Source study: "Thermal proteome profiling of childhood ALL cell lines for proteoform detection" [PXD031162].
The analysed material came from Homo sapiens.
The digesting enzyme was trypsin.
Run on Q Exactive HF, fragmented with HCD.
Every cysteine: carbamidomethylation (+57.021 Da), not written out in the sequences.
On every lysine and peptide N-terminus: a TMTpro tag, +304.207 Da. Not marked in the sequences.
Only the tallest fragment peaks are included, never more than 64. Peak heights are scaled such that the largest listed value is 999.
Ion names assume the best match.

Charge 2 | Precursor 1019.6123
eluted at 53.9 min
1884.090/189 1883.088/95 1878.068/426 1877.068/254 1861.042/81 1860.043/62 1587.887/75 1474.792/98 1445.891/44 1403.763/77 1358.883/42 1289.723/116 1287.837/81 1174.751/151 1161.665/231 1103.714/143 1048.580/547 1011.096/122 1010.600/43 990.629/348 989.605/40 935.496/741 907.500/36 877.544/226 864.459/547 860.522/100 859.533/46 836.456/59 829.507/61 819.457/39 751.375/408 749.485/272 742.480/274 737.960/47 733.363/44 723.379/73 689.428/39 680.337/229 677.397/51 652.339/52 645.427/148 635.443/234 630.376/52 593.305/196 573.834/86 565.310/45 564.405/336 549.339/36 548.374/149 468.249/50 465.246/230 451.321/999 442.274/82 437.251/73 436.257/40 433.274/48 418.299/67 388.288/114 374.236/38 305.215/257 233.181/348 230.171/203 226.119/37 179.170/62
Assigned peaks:
* 451.32 = y1
* 935.50 = b6
* 864.46 = b5
* 1048.58 = b7
* 751.38 = b4
* 990.63 = y6
* 564.41 = y2
* 749.49 = y4
* 305.22 = whole tag
* 635.44 = y3
* 1161.67 = b8
* 465.25 = b1
* 680.34 = b3
* 877.54 = y5
* 593.31 = b2
* 1174.75 = y8
* 1103.71 = y7
* 1011.10 = prec-17^2
* 1289.72 = b9
* 860.52 = y5-17
* 1474.79 = b11
* 1287.84 = y9
* 1403.76 = b10
* 1587.89 = b12
* 723.38 = a4
* 437.25 = a1
* 652.34 = a3
* 565.31 = a2
* 1445.89 = y11
* 733.36 = b4-18
* 1010.60 = prec-18^2
* 1358.88 = y10
* 907.50 = a6
Interpretation: CQSALAILQNALK
Chance of being right: 90%
Mods: only the fixed ones
Bond coverage: 12 of 12
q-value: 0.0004
Organism: Homo sapiens